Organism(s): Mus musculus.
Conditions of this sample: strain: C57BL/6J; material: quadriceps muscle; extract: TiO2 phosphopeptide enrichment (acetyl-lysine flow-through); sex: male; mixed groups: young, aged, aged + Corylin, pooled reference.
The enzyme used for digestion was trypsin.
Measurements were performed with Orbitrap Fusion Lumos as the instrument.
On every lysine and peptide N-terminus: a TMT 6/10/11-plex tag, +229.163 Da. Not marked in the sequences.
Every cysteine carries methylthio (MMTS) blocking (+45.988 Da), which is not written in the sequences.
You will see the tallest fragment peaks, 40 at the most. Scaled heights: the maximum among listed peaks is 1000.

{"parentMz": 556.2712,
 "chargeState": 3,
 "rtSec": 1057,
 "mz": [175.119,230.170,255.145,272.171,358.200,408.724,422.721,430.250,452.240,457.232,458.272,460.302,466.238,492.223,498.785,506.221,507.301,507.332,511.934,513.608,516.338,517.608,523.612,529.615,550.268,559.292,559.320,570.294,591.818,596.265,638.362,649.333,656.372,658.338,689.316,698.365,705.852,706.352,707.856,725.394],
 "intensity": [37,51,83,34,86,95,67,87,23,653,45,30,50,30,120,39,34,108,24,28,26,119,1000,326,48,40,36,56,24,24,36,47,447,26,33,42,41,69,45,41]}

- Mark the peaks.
  m/z 175.119: y1+
m/z 230.170: tag ion
m/z 255.145: y2-NH3+
m/z 272.171: y2+
m/z 358.200: b4++
m/z 422.721: b5++
m/z 430.250: b2+
m/z 457.232: b6-H3PO4++
m/z 458.272: y4+
m/z 506.221: b6++
m/z 523.612: p-H3PO4+++
m/z 550.268: p-H2O+++
m/z 559.292: b3+
m/z 559.320: y5+
m/z 570.294: y10-H3PO4++
m/z 596.265: b8-H2O++
m/z 638.362: y6-H2O+
m/z 649.333: b10-H3PO4++
m/z 656.372: y6+
m/z 689.316: b10-H2O++
m/z 698.365: b4-NH3+
m/z 725.394: y7-H3PO4+

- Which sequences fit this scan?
  1. AEERES(+79.97)PTVSPR | 0.99